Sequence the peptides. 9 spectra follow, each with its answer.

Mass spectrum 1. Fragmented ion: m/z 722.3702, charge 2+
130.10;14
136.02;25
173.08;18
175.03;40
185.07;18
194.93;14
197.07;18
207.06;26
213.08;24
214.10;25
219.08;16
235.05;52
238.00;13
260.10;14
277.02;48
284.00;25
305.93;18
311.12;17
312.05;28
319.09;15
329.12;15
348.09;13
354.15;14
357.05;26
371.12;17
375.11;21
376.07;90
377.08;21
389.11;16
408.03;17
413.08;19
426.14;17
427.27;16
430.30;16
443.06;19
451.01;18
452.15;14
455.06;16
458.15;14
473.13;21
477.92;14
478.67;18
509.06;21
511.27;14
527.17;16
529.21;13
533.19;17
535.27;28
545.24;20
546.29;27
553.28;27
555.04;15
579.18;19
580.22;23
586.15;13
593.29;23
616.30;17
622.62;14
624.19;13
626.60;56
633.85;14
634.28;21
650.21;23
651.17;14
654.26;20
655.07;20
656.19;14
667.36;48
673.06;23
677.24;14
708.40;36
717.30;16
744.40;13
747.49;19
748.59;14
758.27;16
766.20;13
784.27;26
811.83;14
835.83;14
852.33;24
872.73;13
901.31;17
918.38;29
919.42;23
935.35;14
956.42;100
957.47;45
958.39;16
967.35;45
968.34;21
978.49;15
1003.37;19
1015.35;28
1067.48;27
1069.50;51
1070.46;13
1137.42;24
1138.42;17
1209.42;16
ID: [Gln->pyro-Glu]-QLAETGNLSASELK, high
Bond coverage: 5 of 13 | Protein match: Beta-ketoacyl synthase (Tery_3822, Q10Y08) | Protein positions: 948-961 | Species: Trichodesmium erythraeum | Precursor neutral mass: 1442.726 Da
Labelled peaks:
* 918.38 = y9
* 207.06 = b2-H2O
* 634.28 = y6
* 747.49 = y7
* 197.07 = a2
* 408.03 = b4-NH3
* 389.11 = y3
* 260.10 = y2
* 130.10 = y1-NH3

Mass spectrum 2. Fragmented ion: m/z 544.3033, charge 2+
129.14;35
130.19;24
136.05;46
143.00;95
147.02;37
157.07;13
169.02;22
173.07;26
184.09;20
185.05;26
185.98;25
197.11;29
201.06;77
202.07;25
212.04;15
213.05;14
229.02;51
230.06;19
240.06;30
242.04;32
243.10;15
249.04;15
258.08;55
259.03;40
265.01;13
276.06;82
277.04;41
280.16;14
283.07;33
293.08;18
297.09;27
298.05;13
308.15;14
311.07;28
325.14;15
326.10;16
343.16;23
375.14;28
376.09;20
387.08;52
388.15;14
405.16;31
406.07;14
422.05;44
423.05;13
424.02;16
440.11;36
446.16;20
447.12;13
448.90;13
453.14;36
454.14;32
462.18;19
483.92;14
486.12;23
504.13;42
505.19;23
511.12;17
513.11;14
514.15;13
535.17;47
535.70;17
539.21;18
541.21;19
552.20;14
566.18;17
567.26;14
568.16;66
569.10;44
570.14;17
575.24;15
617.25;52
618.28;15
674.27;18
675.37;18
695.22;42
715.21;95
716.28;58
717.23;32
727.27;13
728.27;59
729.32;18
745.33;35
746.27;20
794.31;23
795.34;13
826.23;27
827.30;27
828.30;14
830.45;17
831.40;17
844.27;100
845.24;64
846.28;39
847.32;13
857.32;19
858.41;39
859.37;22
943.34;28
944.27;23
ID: QTLQIEVEK, very high
Bond coverage: 7 of 8 | Protein match: DUF3086 domain-containing protein (Tery_3051, Q10ZX5) | Protein positions: 123-131 | Species: Trichodesmium erythraeum | Precursor neutral mass: 1086.592 Da
Labelled peaks:
* 276.06 = y2
* 617.25 = y5
* 535.17 = precursor-H2O 2+
* 504.13 = y4
* 858.41 = y7
* 147.02 = y1
* 453.14 = b4-H2O
* 745.33 = y6
* 375.14 = y3
* 343.16 = b3
* 859.37 = y7 13C
* 746.27 = y6 13C
* 230.06 = b2
* 326.10 = b3-NH3
* 325.14 = b3-H2O
* 212.04 = b2-H2O
* 618.28 = y5 13C

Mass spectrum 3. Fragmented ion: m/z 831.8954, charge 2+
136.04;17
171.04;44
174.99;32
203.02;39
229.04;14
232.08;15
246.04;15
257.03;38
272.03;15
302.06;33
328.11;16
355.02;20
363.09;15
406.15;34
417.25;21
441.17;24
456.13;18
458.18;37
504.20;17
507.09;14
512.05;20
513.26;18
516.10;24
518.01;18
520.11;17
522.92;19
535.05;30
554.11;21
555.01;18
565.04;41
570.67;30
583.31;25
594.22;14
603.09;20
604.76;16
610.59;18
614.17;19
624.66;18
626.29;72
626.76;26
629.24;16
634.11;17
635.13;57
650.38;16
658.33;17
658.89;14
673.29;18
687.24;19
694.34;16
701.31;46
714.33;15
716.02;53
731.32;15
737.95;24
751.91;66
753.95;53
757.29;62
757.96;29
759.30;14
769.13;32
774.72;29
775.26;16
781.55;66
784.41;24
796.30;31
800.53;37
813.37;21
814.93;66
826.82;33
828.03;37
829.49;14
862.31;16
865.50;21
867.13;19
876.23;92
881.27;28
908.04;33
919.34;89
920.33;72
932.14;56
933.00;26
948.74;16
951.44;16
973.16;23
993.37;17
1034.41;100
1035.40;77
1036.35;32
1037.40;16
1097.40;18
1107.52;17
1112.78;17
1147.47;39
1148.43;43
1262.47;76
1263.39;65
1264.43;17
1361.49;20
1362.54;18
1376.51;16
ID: VAMVDIDGEVVEAC[Carbamidomethyl]R, very high
Bond coverage: 11 of 14 | Protein match: Polyamine aminopropyltransferase (speE, Q117N7) | Protein positions: 109-123 | Species: Trichodesmium erythraeum | Precursor neutral mass: 1661.776 Da
Labelled peaks:
* 1034.41 = y9
* 919.34 = y8
* 1035.40 = y9 13C
* 1262.47 = y11
* 1263.39 = y11 13C
* 171.04 = b2
* 1147.47 = y10
* 406.15 = y3
* 302.06 = b3
* 174.99 = y1
* 535.05 = y4
* 516.10 = b5
* 1361.49 = y12
* 1362.54 = y12 13C
* 634.11 = y5
* 629.24 = b6
* 862.31 = y7

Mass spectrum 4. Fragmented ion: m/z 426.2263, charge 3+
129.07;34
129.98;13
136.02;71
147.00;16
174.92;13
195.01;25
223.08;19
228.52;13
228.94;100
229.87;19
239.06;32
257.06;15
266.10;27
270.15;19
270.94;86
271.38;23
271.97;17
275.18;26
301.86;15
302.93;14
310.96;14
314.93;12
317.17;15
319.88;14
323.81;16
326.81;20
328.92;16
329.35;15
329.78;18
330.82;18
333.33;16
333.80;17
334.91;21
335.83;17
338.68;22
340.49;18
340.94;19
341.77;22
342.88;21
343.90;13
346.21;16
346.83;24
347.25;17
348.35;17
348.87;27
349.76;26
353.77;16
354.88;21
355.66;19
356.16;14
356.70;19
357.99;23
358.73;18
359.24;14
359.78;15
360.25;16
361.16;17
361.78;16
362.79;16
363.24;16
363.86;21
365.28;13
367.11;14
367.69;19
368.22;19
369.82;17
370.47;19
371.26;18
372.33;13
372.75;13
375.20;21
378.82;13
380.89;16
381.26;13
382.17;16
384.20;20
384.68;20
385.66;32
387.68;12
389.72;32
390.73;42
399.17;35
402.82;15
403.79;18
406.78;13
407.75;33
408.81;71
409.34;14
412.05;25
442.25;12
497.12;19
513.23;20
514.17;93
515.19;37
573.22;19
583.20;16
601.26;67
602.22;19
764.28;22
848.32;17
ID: RLEDSYTHKK, very high
Bond coverage: 7 of 9 | Protein match: Elongation factor G 2 (fusA2, Q10W80) | Protein positions: 487-496 | Species: Trichodesmium erythraeum | Precursor neutral mass: 1275.657 Da
Labelled peaks:
* 514.17 = b4
* 136.02 = Y immonium
* 601.26 = b5
* 515.19 = b4 13C
* 399.17 = b3
* 129.07 = a1 or y1-H2O
* 275.18 = y2
* 764.28 = b6
* 338.68 = y5 2+
* 513.23 = y4
* 602.22 = b5 13C
* 270.15 = b2
* 382.17 = y6 2+ or b3-NH3
* 147.00 = y1

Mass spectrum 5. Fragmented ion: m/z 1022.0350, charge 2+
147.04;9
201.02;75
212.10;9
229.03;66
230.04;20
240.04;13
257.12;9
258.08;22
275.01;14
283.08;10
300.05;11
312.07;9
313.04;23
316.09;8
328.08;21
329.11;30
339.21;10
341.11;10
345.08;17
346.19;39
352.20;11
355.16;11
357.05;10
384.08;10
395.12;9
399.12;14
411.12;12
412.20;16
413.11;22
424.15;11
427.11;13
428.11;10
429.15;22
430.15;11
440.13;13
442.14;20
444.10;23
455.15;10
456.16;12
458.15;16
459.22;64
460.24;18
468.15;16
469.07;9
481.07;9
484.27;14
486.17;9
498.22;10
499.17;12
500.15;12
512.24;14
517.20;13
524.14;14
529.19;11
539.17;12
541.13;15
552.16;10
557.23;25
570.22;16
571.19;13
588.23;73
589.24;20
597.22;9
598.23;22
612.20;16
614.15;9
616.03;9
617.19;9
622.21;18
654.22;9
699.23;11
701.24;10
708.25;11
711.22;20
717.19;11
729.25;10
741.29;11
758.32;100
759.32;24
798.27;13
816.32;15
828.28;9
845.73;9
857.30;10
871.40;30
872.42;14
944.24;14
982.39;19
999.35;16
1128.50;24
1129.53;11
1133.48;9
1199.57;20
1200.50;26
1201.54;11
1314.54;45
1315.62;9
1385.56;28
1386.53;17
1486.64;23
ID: DIVTGATADAEQIGIELAQK, very high
Bond coverage: 17 of 19 | Protein match: Porphobilinogen deaminase (hemC, Q10VY0) | Protein positions: 281-300 | Species: Trichodesmium erythraeum | Precursor neutral mass: 2042.055 Da
Labelled peaks:
* 758.32 = y7
* 201.02 = a2
* 588.23 = y5
* 229.03 = b2
* 459.22 = y4
* 1314.54 = y12
* 346.19 = y3
* 329.11 = y3-NH3
* 871.40 = y8
* 1385.56 = y13
* 557.23 = b6
* 1128.50 = y10
* 759.32 = y7 13C
* 1486.64 = y14
* 258.08 = y2-NH3
* 429.15 = b4
* 328.08 = b3
* 1199.57 = y11
* 589.24 = y5 13C
* 711.22 = b8-H2O
* 442.14 = y4-NH3
* 460.24 = y4 13C
* 1386.53 = y13 13C
* 468.15 = b5-H2O
* 570.22 = y5-H2O
* 458.15 = a5
* 999.35 = y9
* 816.32 = a9
* 872.42 = y8 13C
* 275.01 = y2
* 411.12 = b4-H2O
* 539.17 = b6-H2O
* 300.05 = a3
* 1129.53 = y10 13C
* 529.19 = a6
* 741.29 = y7-NH3
* 729.25 = b8
* 701.24 = y6 or a8
* 486.17 = b5
* 1315.62 = y12 13C
* 147.04 = y1

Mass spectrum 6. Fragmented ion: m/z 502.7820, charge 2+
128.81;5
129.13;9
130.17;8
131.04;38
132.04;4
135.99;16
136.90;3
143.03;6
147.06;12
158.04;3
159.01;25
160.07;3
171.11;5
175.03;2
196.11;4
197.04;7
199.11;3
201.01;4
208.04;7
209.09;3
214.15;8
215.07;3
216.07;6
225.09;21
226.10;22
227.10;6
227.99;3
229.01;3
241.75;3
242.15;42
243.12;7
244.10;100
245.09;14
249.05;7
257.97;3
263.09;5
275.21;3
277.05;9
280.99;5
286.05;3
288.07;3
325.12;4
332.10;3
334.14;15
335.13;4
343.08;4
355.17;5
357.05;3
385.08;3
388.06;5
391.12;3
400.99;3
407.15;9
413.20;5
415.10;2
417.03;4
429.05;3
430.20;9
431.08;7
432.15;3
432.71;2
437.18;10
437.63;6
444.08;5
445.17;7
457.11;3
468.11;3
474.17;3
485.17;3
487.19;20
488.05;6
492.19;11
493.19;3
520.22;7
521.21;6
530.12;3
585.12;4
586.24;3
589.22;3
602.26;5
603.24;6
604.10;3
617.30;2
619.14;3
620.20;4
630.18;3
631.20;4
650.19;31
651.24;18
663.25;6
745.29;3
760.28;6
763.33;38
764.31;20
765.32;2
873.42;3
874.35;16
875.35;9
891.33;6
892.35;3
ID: LQLYGWPK, very high
Bond coverage: 7 of 7 | Protein match: NAD-dependent epimerase/dehydratase domain-containing protein (Tery_1076, Q116X9) | Protein positions: 246-253 | Species: Trichodesmium erythraeum | Precursor neutral mass: 1003.549 Da
Labelled peaks:
* 244.10 = y2
* 242.15 = b2
* 763.33 = y6
* 650.19 = y5
* 159.01 = W immonium
* 226.10 = y2-H2O
* 225.09 = b2-NH3
* 487.19 = y4
* 764.31 = y6 13C
* 135.99 = Y immonium
* 874.35 = y7-NH3
* 147.06 = y1
* 875.35 = y7-NH3 13C
* 430.20 = y3
* 129.13 = y1-H2O
* 214.15 = a2
* 891.33 = y7
* 488.05 = y4 13C
* 413.20 = y3-NH3
* 355.17 = b3
* 892.35 = y7 13C

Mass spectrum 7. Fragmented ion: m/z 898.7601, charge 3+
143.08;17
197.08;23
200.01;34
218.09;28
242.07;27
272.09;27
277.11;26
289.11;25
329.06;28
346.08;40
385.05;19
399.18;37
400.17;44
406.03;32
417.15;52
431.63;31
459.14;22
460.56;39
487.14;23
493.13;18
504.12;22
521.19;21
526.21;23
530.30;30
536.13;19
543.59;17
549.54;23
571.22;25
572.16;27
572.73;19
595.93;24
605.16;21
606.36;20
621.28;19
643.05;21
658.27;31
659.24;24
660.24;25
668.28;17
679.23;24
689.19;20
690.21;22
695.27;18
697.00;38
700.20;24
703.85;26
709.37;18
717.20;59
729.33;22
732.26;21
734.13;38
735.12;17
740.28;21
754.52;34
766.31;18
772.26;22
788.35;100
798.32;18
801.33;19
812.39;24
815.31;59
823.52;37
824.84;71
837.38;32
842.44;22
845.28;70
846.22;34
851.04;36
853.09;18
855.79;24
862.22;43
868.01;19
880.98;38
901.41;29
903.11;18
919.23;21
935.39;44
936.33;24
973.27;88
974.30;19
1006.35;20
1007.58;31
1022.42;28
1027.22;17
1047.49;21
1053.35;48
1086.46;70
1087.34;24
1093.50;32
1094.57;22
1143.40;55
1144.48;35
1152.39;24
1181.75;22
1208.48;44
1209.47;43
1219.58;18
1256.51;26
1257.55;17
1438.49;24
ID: SNQSHYQQLGLTEDASFEEIQAAK, very high
Bond coverage: 17 of 23 | Protein match: Uncharacterized protein (Tery_3354, Q10Z68) | Protein positions: 2-25 | Species: Trichodesmium erythraeum | Precursor neutral mass: 2693.258 Da
Labelled peaks:
* 788.35 = y7
* 973.27 = b8
* 845.28 = b7
* 1086.46 = b9
* 717.20 = b6
* 1143.40 = b10
* 417.15 = y4
* 1208.48 = y11
* 935.39 = y8
* 399.18 = y4-H2O
* 1144.48 = b10 13C
* 200.01 = y2-H2O
* 846.22 = b7 13C
* 837.38 = b15 2+
* 1093.50 = y10
* 530.30 = y5
* 1022.42 = y9
* 218.09 = y2
* 272.09 = y3-NH3
* 572.16 = b10 2+
* 1256.51 = b11
* 289.11 = y3
* 1438.49 = y13
* 659.24 = y6
* 1087.34 = b9 13C
* 700.20 = b6-NH3
* 936.33 = y8 13C
* 679.23 = b12 2+
* 487.14 = b8 2+
* 1094.57 = y10 13C
* 689.19 = a6
* 536.13 = b5-H2O
* 801.33 = b14 2+
* 974.30 = b8 13C
* 1257.55 = b11 13C
* 543.59 = b9 2+

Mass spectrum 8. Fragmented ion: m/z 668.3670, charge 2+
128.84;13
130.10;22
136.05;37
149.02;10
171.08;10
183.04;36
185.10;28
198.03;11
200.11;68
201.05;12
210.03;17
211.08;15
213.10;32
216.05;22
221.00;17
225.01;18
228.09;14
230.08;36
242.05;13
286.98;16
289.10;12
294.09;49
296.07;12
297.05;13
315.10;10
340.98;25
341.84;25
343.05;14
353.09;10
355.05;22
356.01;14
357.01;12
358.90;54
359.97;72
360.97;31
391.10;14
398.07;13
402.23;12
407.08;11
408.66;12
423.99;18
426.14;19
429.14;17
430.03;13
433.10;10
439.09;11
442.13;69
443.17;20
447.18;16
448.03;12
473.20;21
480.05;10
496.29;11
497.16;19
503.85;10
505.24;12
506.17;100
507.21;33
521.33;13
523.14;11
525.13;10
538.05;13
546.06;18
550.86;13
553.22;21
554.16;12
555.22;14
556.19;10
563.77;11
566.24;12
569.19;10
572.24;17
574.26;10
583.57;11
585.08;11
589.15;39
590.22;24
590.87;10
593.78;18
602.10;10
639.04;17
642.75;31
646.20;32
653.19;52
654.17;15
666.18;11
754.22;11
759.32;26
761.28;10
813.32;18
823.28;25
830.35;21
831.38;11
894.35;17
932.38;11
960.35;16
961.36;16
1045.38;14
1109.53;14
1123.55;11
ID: VLYSNLGQNVTK, high
Bond coverage: 5 of 11 | Protein match: DUF1400 domain-containing protein (Tery_2897, Q110K9) | Protein positions: 96-107 | Species: Trichodesmium erythraeum | Precursor neutral mass: 1334.719 Da
Labelled peaks:
* 589.15 = y5
* 136.05 = Y immonium
* 213.10 = b2
* 646.20 = y6
* 185.10 = a2
* 759.32 = y7
* 572.24 = y5-NH3
* 960.35 = y9
* 1123.55 = y10

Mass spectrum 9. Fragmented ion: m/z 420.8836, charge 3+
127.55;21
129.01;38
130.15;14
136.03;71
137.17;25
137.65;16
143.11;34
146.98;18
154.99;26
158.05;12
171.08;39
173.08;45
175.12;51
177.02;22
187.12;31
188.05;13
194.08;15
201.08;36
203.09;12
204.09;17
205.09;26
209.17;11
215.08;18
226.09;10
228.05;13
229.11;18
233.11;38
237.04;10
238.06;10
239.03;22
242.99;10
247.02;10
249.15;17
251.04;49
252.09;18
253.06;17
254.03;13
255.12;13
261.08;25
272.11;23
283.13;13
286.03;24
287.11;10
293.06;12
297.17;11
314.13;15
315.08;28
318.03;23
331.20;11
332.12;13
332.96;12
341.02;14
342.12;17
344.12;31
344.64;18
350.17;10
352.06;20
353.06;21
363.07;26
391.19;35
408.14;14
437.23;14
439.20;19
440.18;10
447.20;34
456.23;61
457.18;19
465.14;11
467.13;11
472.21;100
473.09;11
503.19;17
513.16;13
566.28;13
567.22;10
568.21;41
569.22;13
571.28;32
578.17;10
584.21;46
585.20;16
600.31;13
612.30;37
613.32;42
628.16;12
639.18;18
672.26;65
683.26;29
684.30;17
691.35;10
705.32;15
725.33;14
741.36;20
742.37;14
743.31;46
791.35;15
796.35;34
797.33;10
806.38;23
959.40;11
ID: FGPYIVHDQGK, very high
Bond coverage: 9 of 10 | Protein match: DNA topoisomerase 1 (topA, Q11AC4) | Protein positions: 746-756 | Species: Trichodesmium erythraeum | Precursor neutral mass: 1259.629 Da
Labelled peaks:
* 136.03 = Y immonium
* 584.21 = y5
* 129.01 = y1-H2O
* 447.20 = y4
* 796.35 = y7
* 683.26 = y6
* 205.09 = b2
* 177.02 = a2
* 146.98 = y1
* 204.09 = y2
* 342.12 = y6 2+
* 684.30 = y6 13C
* 585.20 = y5 13C
* 332.12 = y3
* 959.40 = y8
* 465.14 = b4 or b8 2+
* 797.33 = y7 13C
* 578.17 = b5

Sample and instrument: The sample derives from Trichodesmium erythraeum IMS101. Trichodesmium erythraeum IMS101 was grown under replete, iron-limited, phosphorus-limited and Fe/P co-limited conditions. Cell lines had been selected under 380 or 750 ppm CO2 for about 7 years. The study compares label-free proteomes across nutrient and CO2 treatments with three biological replicates each. Sample details: strain: IMS101. Cleaved with trypsin. The mass spectrometer was Orbitrap Fusion. Fragment m/z values are accurate only to about 0.5.